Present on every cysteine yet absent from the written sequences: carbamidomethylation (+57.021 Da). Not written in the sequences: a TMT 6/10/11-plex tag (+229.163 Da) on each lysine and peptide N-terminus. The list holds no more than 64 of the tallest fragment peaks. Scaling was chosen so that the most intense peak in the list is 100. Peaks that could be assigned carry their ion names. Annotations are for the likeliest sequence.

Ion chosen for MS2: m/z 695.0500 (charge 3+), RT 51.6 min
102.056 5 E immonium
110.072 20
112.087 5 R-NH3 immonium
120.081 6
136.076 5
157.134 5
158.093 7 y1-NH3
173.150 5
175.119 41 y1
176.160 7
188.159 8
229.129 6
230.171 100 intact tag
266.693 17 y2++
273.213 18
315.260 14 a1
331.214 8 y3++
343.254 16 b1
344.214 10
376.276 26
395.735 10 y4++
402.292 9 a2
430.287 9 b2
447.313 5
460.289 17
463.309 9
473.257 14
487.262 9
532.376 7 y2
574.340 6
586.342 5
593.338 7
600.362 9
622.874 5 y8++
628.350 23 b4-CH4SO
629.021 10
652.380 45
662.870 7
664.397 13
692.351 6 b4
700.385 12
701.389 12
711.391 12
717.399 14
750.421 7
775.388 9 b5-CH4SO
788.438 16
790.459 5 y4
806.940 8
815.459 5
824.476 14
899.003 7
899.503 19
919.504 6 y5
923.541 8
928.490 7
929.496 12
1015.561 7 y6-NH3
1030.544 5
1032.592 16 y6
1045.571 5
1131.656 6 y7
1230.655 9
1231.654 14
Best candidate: LSM(ox)DM(ox)LVLEEEKR
Confidence in the match: secure
Modifications: oxidation on M3 and oxidation on M5
Molecular formula: C83[13C]8H157N19[15N]2O29S2
Calculated monoisotopic mass: 2082.1107 Da
Protein match: Ankyrin repeat domain-containing protein 2 (Ankrd2, Q9WV06)
Location: 35-47
Neutral mass: 2082.128 Da
Order not fixed by the main ion series: M3-D4
Probable co-eluting peptide: NEINIDTLAR (2+, m/z 694.39): y4 460.29 | b2 473.26 | b3 586.34 | b4 700.39 | b6 928.49

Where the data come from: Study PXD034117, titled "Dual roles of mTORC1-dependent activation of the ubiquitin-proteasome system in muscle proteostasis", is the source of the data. Species sampled: Mus musculus. The sample: material: skeletal muscle. Proteins were digested with trypsin. Instrument | Q Exactive HF.